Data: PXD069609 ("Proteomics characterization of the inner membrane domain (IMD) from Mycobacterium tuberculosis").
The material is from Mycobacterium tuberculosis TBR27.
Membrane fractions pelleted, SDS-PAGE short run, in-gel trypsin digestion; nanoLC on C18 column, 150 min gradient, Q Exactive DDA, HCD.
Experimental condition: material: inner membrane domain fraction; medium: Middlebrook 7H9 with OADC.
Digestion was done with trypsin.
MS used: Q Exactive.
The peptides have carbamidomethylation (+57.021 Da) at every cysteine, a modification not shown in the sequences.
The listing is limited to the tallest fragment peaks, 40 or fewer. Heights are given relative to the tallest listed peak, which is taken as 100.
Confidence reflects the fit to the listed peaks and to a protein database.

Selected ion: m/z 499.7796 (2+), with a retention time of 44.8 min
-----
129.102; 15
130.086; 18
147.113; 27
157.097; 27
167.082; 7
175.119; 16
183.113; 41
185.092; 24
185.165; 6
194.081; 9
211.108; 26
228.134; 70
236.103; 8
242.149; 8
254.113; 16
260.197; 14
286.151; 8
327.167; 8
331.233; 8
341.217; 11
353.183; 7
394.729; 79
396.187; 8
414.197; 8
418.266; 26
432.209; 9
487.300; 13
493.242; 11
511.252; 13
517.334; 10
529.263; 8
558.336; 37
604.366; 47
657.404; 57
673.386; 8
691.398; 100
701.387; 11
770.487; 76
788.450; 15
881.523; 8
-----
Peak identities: 147.11 y1 | 260.20 y2 | 331.23 y3 | 418.27 y4 | 517.33 y5 | 604.37 y6 | 691.40 y7 | 788.45 y8 | 394.73 y8^2+ | 211.11 b2 | 129.10 y1-18 | 130.09 y1-17 | 673.39 y7-18 | 194.08 b2-17 | 183.11 a2 | 157.10 internal PS-28 | 167.08 internal PS-18 | 185.09 internal PS | 529.26 internal PSSVSA
Suggested sequence: [-17.0265]-QVPSSVSAIK, firm
PTMs: cyclisation to pyroglutamate on the N-terminus
Molecular formula: C44H75N11O15
Precursor mass error: +0.2 ppm
Explained intensity: 56%
Bond coverage: 8 of 9
Taxon: Mycobacterium tuberculosis
Precursor neutral mass: 997.545 Da